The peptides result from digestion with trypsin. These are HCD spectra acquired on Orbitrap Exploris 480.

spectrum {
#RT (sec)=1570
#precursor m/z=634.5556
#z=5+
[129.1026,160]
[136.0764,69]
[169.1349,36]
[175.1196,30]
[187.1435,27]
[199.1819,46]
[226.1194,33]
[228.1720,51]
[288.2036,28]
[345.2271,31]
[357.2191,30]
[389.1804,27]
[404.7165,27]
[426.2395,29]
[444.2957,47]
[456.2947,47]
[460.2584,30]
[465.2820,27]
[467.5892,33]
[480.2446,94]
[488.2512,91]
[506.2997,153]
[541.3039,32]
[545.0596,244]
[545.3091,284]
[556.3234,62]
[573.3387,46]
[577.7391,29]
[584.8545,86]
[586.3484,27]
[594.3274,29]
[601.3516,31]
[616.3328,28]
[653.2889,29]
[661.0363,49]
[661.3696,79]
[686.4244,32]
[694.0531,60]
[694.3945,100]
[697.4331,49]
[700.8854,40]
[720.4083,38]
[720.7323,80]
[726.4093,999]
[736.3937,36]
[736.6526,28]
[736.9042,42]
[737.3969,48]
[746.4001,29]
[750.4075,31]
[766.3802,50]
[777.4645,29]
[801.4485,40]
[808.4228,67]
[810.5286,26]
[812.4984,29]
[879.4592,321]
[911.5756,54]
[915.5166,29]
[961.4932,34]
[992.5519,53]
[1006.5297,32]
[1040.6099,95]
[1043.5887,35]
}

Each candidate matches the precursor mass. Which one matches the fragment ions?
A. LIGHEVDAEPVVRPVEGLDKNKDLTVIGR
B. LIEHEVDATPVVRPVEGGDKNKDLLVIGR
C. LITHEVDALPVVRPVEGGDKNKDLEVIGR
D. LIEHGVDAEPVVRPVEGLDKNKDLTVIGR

C

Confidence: confident, 99%
Ion assignments: y1 at 175.12, a2 at 199.18, y3 at 345.23, b7²⁺ at 404.72, y4 at 444.30, b4 at 465.28, y13³⁺ at 467.59, b10²⁺ at 545.31, y5 at 573.34, y10²⁺ at 586.35, b5 at 594.33, y18³⁺ at 661.04, y18³⁺ isotope at 661.37, y6 at 686.42, y19³⁺ at 694.05, y13²⁺ at 700.89, y20³⁺ at 726.41, y7 at 801.45, b7 at 808.42, b8 at 879.46, b9 at 992.55, y9 at 1043.59